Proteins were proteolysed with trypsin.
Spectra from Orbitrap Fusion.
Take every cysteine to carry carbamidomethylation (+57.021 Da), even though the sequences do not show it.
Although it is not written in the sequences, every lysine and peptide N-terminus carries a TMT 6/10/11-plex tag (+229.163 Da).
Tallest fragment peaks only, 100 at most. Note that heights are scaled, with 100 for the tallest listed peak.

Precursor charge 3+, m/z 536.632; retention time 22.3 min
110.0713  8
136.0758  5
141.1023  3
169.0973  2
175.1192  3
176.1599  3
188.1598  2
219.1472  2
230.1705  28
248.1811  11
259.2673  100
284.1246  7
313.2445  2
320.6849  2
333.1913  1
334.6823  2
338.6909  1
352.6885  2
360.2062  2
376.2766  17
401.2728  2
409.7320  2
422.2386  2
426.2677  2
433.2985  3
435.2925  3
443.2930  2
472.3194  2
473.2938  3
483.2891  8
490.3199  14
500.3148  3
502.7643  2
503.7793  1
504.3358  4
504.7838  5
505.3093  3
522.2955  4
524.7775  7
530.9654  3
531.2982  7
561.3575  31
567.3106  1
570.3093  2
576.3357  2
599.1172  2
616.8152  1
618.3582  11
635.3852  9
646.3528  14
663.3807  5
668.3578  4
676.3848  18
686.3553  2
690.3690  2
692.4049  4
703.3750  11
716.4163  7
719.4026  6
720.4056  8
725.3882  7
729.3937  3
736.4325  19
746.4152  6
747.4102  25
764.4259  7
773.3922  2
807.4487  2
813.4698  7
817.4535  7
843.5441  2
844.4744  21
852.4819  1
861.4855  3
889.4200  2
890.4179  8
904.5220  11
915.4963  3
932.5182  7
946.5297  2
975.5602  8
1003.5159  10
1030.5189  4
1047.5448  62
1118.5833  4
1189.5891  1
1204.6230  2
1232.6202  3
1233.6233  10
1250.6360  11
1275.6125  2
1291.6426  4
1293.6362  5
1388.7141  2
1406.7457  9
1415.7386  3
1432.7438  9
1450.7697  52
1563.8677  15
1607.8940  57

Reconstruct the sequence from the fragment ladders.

Precursor m/z 536.632, charge 3+, neutral mass 1606.874 Da.

y ladder, starting at 19.018 for water plus a proton, read from the C-terminus:
y1 376.2766: +357.2588 = K(+229.16)
y2 490.3199: +114.0433 = N
y3 561.3575: +71.0376 = A
y4 676.3848: +115.0273 = D
y6 844.4744: +168.0896 = a gap that may be A + P (this step gives no order)
How far from the last y ion to MH+? 763.41 = residues left unassigned

From the N-terminus, the b series, with one proton (1.007) as its origin:
b2 443.2930: +442.2857 = a gap that may be G + R, or N + V, after taking off the terminal +229.16 (this step gives no order)
b3 500.3148: +57.0218 = G
b4 663.3807: +163.0659 = Y
b5 764.4259: +101.0452 = T
b6 861.4855: +97.0596 = P
b7 932.5182: +71.0327 = A
b8 1047.5448: +115.0266 = D
b9 1118.5833: +71.0385 = A
b10 1232.6202: +114.0369 = N
Subtracting water and the last b ion from MH+: 357.25 = K(+229.16)

Reading, N- to C-terminus: [442.2857]GYTPADANK (unresolved stretches are given as masses).

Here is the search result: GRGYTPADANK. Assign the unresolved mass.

The gap of 442.2857 is (tmt)-GR, calculated 442.286.
Its calculated mass is 1606.883 Da, and the precursor gives 1606.874.

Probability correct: 90%
Assignments:
imm. Y 136.08
tag ion 230.17
PAD internal 284.12
y1 376.28
b6-H2O(2+) 422.24
b2-NH3 426.27
b2 443.29
a3 472.32
y2-NH3 473.29
b3-NH3 483.29
y2 490.32
b3 500.31
prec-NH3(3+) 530.97
y3 561.36
b10(2+) 616.82
a4 635.39
b4-NH3 646.35
b4 663.38
y4 676.38
a5 736.43
b5-H2O 746.42
b5 764.43
y6 844.47
b6 861.49
a7 904.52
b7-NH3 915.50
b7 932.52
b8-NH3 1030.52
b8 1047.54
b9 1118.58
a10 1204.62
b10 1232.62
prec 1607.89